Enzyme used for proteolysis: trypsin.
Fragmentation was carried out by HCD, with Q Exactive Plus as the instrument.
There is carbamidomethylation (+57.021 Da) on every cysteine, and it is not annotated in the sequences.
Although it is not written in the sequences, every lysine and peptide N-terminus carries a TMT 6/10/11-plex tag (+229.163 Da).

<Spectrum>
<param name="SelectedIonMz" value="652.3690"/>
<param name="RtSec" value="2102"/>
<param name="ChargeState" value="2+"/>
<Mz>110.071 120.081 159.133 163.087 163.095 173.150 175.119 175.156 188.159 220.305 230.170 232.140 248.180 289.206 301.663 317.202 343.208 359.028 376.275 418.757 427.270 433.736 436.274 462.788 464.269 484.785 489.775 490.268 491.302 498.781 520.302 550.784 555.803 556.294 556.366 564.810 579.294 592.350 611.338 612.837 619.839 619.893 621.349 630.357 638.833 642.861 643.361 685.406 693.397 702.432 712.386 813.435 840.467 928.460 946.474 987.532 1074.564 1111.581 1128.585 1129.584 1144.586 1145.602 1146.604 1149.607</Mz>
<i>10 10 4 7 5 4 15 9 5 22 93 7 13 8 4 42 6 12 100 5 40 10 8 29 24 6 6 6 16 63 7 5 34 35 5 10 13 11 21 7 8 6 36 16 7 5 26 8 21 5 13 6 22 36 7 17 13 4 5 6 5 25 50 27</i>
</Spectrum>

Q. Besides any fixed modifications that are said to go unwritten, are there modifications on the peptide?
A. No modifications to list.

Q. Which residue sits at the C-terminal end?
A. Lysine, i.e. K.

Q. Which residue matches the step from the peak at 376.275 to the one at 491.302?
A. The separation is 115.027, consistent with aspartate (D) at residue mass 115.027.

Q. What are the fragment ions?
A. y1 +K 376.28; y2 +D 491.30; y3 +T 592.35; y4 +T 693.40; y5 +F 840.47; y6 +F 987.53; b1 +S 317.20; b2 +F 464.27; b3 +F 611.34; b4 +T 712.39; b5 +T 813.44; b6 +D 928.46; a1 289.21; a2 436.27; precursor-H2O 2+ 643.36; imm F 120.08; whole tag 230.17

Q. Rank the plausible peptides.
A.
1) SFFTTDK | 0.99

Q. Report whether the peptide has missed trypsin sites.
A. No missed cleavages.